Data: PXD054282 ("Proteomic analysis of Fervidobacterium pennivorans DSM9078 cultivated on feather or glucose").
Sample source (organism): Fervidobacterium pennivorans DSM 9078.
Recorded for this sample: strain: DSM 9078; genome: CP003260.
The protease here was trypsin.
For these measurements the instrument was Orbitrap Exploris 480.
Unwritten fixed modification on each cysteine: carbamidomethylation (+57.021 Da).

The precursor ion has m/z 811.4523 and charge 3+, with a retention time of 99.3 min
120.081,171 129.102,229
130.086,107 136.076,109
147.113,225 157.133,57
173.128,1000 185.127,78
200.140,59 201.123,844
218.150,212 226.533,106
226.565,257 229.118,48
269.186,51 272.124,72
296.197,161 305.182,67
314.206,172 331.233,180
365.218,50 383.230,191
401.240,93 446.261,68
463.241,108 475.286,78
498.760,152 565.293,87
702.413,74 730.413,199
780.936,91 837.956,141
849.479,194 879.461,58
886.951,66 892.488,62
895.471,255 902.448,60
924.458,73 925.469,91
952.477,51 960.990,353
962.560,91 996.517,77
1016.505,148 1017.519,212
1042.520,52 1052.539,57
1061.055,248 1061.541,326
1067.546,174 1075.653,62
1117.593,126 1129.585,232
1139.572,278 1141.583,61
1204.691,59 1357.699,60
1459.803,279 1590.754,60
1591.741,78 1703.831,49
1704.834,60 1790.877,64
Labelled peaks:
m/z 120.081: immonium F
m/z 129.102: y1-H2O
m/z 130.086: y1-NH3
m/z 136.076: immonium Y
m/z 147.113: y1
m/z 201.123: y4-NH3^2
m/z 305.182: y3
m/z 401.240: y4-NH3
m/z 475.286: y5
m/z 565.293: b10^2
m/z 702.413: y7
m/z 849.479: y8
m/z 962.560: y9
m/z 1016.505: b9
m/z 1075.653: y10
m/z 1129.585: b10
m/z 1204.691: y11
m/z 1357.699: b12
Candidate sequences:
  KVVEPGEYNIVELLFNLGIGTK (prob. 99%)
Modified residues: none
Formula: C113H182N26O33
Calculated mass: 2431.3363 Da
Matched intensity: 30%
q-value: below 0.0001
Cleavage: one end was not made by the enzyme
Order not shown by the fragments: K1-N9, N16-L17, G18-I19, G20-T21